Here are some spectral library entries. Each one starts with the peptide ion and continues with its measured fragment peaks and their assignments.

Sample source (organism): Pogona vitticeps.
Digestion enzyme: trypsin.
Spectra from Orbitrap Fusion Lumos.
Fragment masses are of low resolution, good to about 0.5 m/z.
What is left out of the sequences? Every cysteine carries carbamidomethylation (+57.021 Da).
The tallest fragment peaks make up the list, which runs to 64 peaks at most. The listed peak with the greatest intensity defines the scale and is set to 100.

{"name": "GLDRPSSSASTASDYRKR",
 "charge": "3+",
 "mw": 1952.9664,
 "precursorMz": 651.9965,
 "peak_mz": [175.2, 303.3, 311.9, 359.1, 429.3, 430.2, 442.3, 448.3, 498.9, 505.1, 521.6, 551.4, 557.3, 580.2, 597.0, 599.7, 603.3, 608.7, 616.3, 619.2, 620.2, 622.4, 623.6, 625.6, 630.4, 632.4, 637.4, 640.2, 641.0, 642.2, 646.2, 646.8, 677.2, 708.7, 720.3, 730.5, 738.8, 742.4, 748.1, 757.1, 764.2, 788.5, 790.5, 800.5, 807.4, 819.2, 824.5, 826.6, 835.6, 860.3, 869.7, 875.8, 878.5, 881.7, 884.1, 890.7, 895.3, 899.6, 904.3, 913.2, 958.5, 979.4, 1059.6, 1332.6],
 "y": [14, 6, 65, 5, 4, 5, 9, 4, 4, 4, 5, 7, 55, 6, 6, 7, 6, 5, 6, 6, 9, 5, 6, 9, 6, 12, 18, 26, 14, 11, 76, 100, 4, 4, 5, 4, 4, 5, 9, 57, 5, 5, 4, 5, 13, 15, 5, 16, 5, 6, 23, 4, 5, 6, 13, 80, 5, 8, 6, 38, 5, 4, 5, 65],
 "ann": ["y1", "y2", "y4^2", "", "", "", "b4", "y7^2", "", "", "", "", "", "", "", "", "", "", "", "", "", "y4", "", "", "", "", "", "", "", "", "precursor-H2O^3", "", "", "y13^2", "", "", "", "", "y14-H2O^2 or b15^2", "y14^2", "", "", "", "b8", "y6-NH3", "", "y6", "b16^2", "", "", "", "", "y7-NH3", "", "", "b17^2", "y7", "", "", "", "b10", "y8-NH3", "b11", "b14"]}
Probability: 99%

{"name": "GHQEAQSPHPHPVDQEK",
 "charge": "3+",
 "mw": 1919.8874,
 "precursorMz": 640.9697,
 "peak_mz": [167.1, 178.1, 195.0, 235.2, 323.1, 387.2, 404.3, 426.9, 452.2, 472.9, 475.5, 486.7, 519.3, 523.2, 527.1, 535.1, 540.2, 543.7, 549.6, 570.5, 581.2, 587.8, 592.5, 596.0, 603.9, 609.0, 611.0, 616.2, 620.0, 622.3, 623.5, 629.4, 631.9, 635.5, 651.4, 692.0, 700.0, 702.0, 715.4, 720.3, 727.1, 735.6, 738.4, 750.6, 759.6, 768.6, 778.4, 782.6, 790.7, 791.5, 800.1, 823.6, 846.1, 855.2, 856.1, 864.1, 870.6, 884.4, 888.1, 949.5, 972.5, 1183.7, 1270.7, 1323.7],
 "y": [9, 10, 45, 9, 15, 8, 9, 6, 10, 6, 13, 10, 7, 8, 8, 6, 6, 6, 6, 9, 6, 11, 17, 7, 14, 10, 6, 7, 9, 23, 9, 62, 18, 66, 10, 10, 7, 6, 47, 6, 5, 33, 8, 7, 16, 6, 6, 10, 9, 15, 57, 10, 11, 100, 31, 82, 9, 5, 12, 46, 15, 15, 8, 8],
 "ann": ["a2", "", "b2", "", "b3", "y3-NH3", "y3", "y7^2", "b4", "", "y8^2", "b9^2", "y4", "b5", "", "", "", "y9^2", "b15^3", "", "", "", "y10^2 or b16^3", "", "b11^2", "", "", "", "", "y16^3", "", "", "", "", "b6", "", "y12^2", "b13^2", "y6", "b7-H2O", "", "y13^2", "b7", "", "b14^2", "", "", "", "", "", "y14^2", "b15^2", "", "", "", "y15^2", "", "", "b16^2", "y8", "b9", "y10", "y11", ""]}
Probability: 99%